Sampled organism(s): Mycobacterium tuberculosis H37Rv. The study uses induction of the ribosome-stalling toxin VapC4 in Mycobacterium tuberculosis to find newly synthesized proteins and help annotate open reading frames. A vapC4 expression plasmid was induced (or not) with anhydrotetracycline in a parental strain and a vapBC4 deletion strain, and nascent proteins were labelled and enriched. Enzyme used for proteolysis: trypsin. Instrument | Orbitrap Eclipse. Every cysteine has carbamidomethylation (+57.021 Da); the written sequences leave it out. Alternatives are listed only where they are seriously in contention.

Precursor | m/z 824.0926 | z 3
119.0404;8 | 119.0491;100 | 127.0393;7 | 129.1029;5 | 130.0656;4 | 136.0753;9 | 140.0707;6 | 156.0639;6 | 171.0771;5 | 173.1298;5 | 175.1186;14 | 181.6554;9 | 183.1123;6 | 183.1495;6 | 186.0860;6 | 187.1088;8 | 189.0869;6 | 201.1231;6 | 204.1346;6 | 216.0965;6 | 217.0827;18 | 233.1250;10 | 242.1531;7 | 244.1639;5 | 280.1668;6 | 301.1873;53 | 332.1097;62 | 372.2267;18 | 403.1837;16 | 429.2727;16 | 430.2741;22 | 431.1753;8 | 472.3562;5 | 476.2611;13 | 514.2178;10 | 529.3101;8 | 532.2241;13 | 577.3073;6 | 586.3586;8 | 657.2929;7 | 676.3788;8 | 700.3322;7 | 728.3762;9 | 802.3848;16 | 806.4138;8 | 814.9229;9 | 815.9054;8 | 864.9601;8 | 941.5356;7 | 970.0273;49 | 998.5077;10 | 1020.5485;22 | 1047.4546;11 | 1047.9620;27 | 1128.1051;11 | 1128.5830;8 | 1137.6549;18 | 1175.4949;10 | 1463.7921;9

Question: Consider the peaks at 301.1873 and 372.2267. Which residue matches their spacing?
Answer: Observed difference: 71.0394. Matching residue: alanine (A). Residue mass: 71.0371.

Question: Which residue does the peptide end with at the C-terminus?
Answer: K, that is, lysine.

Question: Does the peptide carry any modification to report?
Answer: No, none to report.

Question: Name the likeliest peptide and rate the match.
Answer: TDDVTPLGAHPNDPVGQGITIAPGK, 99%

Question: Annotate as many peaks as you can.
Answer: 204.1346 is y2, 301.1873 is y3, 372.2267 is y4, 586.3586 is y6, 941.5356 is y10, 1137.6549 is y12, 1463.7921 is y15, 864.9601 is y18(2+), 970.0273 is y20(2+), 1020.5485 is y21(2+), 217.0827 is b2, 332.1097 is b3, 431.1753 is b4, 532.2241 is b5, 129.1029 is y1-H2O, 187.1088 is y2-NH3, 514.2178 is b5-H2O, 189.0869 is a2, 403.1837 is a4, 173.1298 is internal VT-CO, 183.1123 is internal VT-H2O, 186.0860 is internal GQ, 201.1231 is internal VT, 476.2611 is internal PLGAH